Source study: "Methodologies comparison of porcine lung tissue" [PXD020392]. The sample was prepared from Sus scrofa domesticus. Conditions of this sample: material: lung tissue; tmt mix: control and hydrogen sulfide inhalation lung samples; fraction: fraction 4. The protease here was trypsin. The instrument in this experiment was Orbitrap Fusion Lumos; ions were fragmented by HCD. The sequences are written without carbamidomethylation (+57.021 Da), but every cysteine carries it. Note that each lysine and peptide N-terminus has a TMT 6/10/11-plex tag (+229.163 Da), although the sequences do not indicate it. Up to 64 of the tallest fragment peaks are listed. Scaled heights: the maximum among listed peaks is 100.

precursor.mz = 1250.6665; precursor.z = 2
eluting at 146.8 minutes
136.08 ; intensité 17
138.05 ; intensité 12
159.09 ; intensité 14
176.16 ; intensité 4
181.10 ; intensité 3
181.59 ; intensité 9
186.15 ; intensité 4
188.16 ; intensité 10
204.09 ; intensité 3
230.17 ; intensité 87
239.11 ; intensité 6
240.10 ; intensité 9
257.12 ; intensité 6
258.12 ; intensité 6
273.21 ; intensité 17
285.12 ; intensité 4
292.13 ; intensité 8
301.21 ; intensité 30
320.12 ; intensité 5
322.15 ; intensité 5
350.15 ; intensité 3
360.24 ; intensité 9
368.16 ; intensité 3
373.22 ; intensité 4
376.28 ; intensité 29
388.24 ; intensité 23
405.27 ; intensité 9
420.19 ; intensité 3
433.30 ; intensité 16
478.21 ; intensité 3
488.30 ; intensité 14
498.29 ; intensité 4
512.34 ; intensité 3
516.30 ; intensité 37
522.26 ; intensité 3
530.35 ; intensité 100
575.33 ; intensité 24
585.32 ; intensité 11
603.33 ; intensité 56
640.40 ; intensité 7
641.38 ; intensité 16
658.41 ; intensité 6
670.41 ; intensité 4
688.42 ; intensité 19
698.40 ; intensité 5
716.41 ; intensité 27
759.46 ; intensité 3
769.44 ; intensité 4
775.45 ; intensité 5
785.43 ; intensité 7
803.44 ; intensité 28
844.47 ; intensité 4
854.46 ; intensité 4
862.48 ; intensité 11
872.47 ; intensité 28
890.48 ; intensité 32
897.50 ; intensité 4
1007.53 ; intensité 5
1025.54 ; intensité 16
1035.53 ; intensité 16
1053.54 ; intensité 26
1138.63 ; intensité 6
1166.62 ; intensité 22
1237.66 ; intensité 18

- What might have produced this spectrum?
  ASQSISSYLAWYQQQPGK
How sure: 99%
Competing matches: none

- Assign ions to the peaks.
  * 530.35 = y3
* 230.17 = whole tag
* 603.33 = b4
* 516.30 = b3
* 890.48 = b7
* 301.21 = b1
* 376.28 = y1
* 803.44 = b6
* 872.47 = b7-H2O
* 716.41 = b5
* 1053.54 = b8
* 575.33 = a4
* 388.24 = b2
* 1166.62 = b9
* 688.42 = a5
* 1237.66 = b10
* 273.21 = a1
* 136.08 = imm Y
* 1035.53 = b8-H2O
* 433.30 = y2
* 641.38 = y4-NH3
* 1025.54 = a8
* 159.09 = imm W
* 488.30 = a3
* 585.32 = b4-H2O
* 862.48 = a7
* 360.24 = a2
* 292.13 = internal-YQ
* 785.43 = b6-H2O
* 640.40 = y4-H2O
* 257.12 = internal-QQ
* 658.41 = y4
* 258.12 = internal-AW
* 1138.63 = a9
* 698.40 = b5-H2O
* 775.45 = a6
* 322.15 = internal-WY-CO
* 897.50 = y6-NH3
* 498.29 = b3-H2O
* 769.44 = y5-NH3
* 350.15 = internal-WY
* 420.19 = internal-YQQ
* 478.21 = internal-WYQ
* 512.34 = y3-H2O